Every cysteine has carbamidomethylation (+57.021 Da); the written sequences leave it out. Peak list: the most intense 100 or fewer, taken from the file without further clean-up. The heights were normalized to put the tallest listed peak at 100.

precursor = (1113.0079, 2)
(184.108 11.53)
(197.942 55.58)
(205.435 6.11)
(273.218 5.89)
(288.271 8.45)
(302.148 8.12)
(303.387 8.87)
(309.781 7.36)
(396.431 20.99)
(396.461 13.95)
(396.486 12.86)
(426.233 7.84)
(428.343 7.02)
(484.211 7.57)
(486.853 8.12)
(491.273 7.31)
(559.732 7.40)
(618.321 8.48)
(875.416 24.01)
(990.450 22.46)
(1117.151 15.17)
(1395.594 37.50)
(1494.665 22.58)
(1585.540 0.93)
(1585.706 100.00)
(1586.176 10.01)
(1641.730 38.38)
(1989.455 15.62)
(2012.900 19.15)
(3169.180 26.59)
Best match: NPPGFAFVEFEDAADASDAVR
Assignment confidence: 0.90
Elemental formula: C99H141N25O34
Precursor mass error: -2.7 ppm
Bond coverage: 6 of 20
Annotation:
mz,ion
1641.73,y15
1395.59,y13
875.42,y9
1494.67,y14
990.45,y10
184.11,a2
618.32,y6
302.15,int. PGF

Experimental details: The material is from Schistosoma mansoni. Recorded for this sample: material: esophageal fragment of adult worm; time: adult, 45 days after mouse infection. Protease for the digest: trypsin. The peptides were measured on Q Exactive HF.